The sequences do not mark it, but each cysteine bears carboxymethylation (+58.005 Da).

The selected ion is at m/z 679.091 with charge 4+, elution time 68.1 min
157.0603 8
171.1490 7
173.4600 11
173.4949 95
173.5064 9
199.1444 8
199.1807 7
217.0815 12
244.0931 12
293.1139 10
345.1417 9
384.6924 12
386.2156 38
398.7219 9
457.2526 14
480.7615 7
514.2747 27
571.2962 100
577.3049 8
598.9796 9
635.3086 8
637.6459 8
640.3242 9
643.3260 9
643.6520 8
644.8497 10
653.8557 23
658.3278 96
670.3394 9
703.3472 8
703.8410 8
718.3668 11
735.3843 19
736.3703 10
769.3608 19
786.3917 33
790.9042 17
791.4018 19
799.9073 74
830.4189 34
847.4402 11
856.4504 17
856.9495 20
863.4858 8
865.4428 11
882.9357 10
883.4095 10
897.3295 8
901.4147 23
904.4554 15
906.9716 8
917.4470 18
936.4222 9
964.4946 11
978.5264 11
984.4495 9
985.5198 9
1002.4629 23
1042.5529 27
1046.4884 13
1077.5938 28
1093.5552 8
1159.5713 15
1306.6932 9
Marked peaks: 571.2962 (y7), 658.3278 (y8), 799.9073 (b14++), 386.2156 (y4), 786.3917 (y9), 1077.5938 (b9), 514.2747 (y6), 1002.4629 (y11), 653.8557 (b12++), 901.4147 (y10), 856.9495 (b15++ isotope), 735.3843 (b13++), 791.4018 (b14-NH3++), 769.3608 (y9-NH3), 790.9042 (b14-H2O++), 856.4504 (b15++), 457.2526 (y5), 217.0815 (TD internal), 384.6924 (y9-H2O++), 244.0931 (DQ internal), 847.4402 (b7-H2O), 865.4428 (b7), 964.4946 (b17++), 978.5264 (b8), 293.1139 (YE internal), 883.4095 (y10-H2O), 644.8497 (b12-H2O++), 984.4495 (y11-H2O), 643.3260 (b17+++), 1306.6932 (b12), 345.1417 (TDQ internal), 906.9716 (b16++), 480.7615 (b8-H2O++)
Call: EEIHKDLLVTGAYEITDQSGGAGGPR 0.99
PTMs: none | Explained intensity: 64% | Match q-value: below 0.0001 | Neutral mass: 2712.335 Da | Residues the ladder does not order: E1-L7, T10-A12, G23-R26

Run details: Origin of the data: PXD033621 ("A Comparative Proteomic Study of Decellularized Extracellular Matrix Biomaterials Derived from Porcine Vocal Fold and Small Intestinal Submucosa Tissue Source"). The sample originates from Sus scrofa. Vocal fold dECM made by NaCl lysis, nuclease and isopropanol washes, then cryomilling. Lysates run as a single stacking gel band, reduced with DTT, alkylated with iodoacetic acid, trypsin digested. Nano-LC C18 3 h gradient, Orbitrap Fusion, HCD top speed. Experimental condition: material: vocal fold; treatment: decellularized. The sample was digested using trypsin. For these measurements the instrument was Orbitrap Fusion.